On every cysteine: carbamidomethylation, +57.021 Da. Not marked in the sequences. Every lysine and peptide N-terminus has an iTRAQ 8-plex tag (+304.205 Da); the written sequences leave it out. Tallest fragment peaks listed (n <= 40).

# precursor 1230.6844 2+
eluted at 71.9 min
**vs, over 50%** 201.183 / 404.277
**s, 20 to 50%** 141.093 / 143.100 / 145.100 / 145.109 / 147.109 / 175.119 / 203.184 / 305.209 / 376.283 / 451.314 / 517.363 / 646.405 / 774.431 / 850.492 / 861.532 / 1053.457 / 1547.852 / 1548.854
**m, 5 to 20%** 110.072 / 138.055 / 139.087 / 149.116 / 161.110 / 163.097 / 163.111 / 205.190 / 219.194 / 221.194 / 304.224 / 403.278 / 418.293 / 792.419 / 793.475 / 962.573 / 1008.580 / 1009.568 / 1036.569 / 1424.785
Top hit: VLEFGWPDLHTPALEK 99%
Mods: only the fixed ones; Monoisotopic mass: 2459.3674 Da; Error: -5.3 ppm; Bonds covered: 9 of 15; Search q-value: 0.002; Residues whose order the peaks leave open: P7-H10, P12-E15
Peak assignments: y1+ at 451.314 | y5+ at 861.532 | y6+ at 962.573 | y10+ at 1424.785 | b1+ at 404.277 | b2+ at 517.363 | b3+ at 646.405 | b4+ at 793.475 | b5+ at 850.492 | b6+ at 1036.569 | a1+ at 376.283 | a6+ at 1008.580 | imm H at 110.072 | cleaved tag at 305.209

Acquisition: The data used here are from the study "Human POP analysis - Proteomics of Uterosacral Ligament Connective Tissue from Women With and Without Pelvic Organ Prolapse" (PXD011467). In terms of species, the sample is from Homo sapiens. The sample: material: uterosacral ligament connective tissue. The proteins had been digested by trypsin. Acquired on Q Exactive.